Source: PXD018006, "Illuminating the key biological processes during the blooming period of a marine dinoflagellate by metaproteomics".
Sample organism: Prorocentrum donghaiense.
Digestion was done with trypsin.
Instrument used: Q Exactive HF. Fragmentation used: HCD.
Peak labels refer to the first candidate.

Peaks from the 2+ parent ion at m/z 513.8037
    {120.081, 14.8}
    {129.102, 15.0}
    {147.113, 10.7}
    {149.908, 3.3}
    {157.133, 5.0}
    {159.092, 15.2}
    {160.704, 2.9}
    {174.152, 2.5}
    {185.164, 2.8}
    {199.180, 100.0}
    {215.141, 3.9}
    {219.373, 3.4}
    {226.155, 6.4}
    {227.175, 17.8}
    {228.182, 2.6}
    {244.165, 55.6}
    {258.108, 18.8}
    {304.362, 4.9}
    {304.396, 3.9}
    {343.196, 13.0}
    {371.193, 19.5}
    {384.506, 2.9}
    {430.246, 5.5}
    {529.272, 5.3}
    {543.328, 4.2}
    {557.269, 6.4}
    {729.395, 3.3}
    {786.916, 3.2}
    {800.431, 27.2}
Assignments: y1 +K = 147.113; y2 +P = 244.165; y3 +W = 430.246; y4 +L = 543.328; y6 +AD = 729.395; y7 +A = 800.431; b2 +II = 227.175; y1-18 = 129.102; y2-18 = 226.155; a2 = 199.180; internal-AAD = 258.108; internal-IAAD = 371.193; immonium W = 159.092
Top candidate: IIAADLWPK
Estimated confidence: 0.99
Runners-up: none close
Mods: none; Elemental formula: C50H79N11O12; Theoretical neutral mass: 1025.5910 Da; Matched intensity: 79%; Backbone bonds with an ion: 6 of 8; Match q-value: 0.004